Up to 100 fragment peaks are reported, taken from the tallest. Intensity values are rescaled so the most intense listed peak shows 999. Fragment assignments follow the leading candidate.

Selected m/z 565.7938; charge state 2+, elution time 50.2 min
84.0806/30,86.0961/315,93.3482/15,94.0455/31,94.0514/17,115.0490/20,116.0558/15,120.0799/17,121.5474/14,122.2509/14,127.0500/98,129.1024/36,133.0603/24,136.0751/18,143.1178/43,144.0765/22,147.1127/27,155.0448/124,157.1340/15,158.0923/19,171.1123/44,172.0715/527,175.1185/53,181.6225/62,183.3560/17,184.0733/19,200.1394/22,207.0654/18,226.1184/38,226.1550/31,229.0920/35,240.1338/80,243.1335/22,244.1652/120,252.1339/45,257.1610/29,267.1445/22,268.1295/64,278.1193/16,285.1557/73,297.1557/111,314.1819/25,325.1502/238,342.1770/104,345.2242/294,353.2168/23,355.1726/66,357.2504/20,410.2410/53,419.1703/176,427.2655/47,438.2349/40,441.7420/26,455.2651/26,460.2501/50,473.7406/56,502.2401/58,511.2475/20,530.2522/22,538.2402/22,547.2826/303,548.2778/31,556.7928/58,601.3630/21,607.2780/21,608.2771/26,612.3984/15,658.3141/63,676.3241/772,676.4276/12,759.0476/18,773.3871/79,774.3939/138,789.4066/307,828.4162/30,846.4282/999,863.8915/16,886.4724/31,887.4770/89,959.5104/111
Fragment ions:
86.10 → imm L/I
143.12 → int(LG-CO)
144.08 → a2
155.04 → b2-NH3
158.09 → y1-NH3
171.11 → int(LG)
172.07 → b2
175.12 → y1
243.13 → int(IE)
257.16 → a3
267.14 → b3-H2O
268.13 → b3-NH3
285.16 → b3
314.18 → a4
325.15 → b4-NH3
342.18 → b4
345.22 → y3
427.27 → a5
438.23 → b5-NH3
455.27 → b5
460.25 → y4
530.25 → y5-NH3
547.28 → y5
556.79 → parent-H2O++
658.31 → y6-H2O
676.32 → y6
789.41 → y7
828.42 → y8-H2O
846.43 → y8
959.51 → y9
Candidate peptides:
#1 GNLGIESDGLR, confident
Calculated mass: 1129.5728 Da; Mass error: +0.3 ppm; Share of listed intensity explained: 71%; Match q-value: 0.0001; Peptide ends: one end was not made by the enzyme; Stretches of unproven order: G1-N2, G9-L10

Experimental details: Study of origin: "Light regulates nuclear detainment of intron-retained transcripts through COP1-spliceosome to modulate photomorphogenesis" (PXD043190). The sample material stems from Arabidopsis thaliana. The sample: genotype: DCS1 overexpression (YFP tag); treatment: immunoprecipitation bait DCS1 (YFP tag). The protease used was trypsin. Instrument used: Orbitrap Fusion. Fragmentation used: HCD.